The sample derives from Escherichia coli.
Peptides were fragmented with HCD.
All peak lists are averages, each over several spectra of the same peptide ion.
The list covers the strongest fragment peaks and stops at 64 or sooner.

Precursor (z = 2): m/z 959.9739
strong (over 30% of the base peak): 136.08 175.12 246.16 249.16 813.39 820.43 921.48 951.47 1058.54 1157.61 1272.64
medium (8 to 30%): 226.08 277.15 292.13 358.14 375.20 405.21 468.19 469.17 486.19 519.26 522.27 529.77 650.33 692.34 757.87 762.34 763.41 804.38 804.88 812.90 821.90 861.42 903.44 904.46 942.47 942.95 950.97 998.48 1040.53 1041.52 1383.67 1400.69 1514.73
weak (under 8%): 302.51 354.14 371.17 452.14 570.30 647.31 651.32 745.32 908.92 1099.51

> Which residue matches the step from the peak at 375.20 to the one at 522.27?
Observed difference: 147.07. Matching residue: phenylalanine (F). Residue mass: 147.07.

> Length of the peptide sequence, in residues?
Residue count: 16.

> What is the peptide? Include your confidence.
LYQNQDVHTGLQFEAR (0.99)

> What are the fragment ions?
136.08 [immonium Y] | 175.12 [y1] | 246.16 [y2] | 249.16 [a2] | 277.15 [b2] | 292.13 [internal-YQ] | 358.14 [internal-NQD] | 371.17 [internal-QNQ] | 375.20 [y3] | 405.21 [b3] | 486.19 [internal-QNQD] | 519.26 [b4] | 522.27 [y4] | 529.77 [y9^2+] | 570.30 [y10-18^2+] | 647.31 [b5] | 650.33 [y5] | 651.32 [y5 M+1] | 692.34 [y12-17^2+] | 745.32 [b6-17] | 757.87 [y13^2+] | 762.34 [b6] | 763.41 [y6] | 812.90 [y14-18^2+] | 813.39 [y14-17^2+] | 820.43 [y7] | 821.90 [y14^2+] | 861.42 [b7] | 903.44 [y15^2+] | 904.46 [y8-17] | 921.48 [y8] | 950.97 [precursor-18^2+] | 951.47 [precursor-17^2+] | 998.48 [b8] | 1040.53 [y9-18] | 1041.52 [y9-17] | 1058.54 [y9] | 1099.51 [b9] | 1157.61 [y10] | 1272.64 [y11] | 1383.67 [y12-17] | 1400.69 [y12] | 1514.73 [y13]

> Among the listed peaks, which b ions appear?
b2, b3, b4, b5, b6, b7, b8 and b9.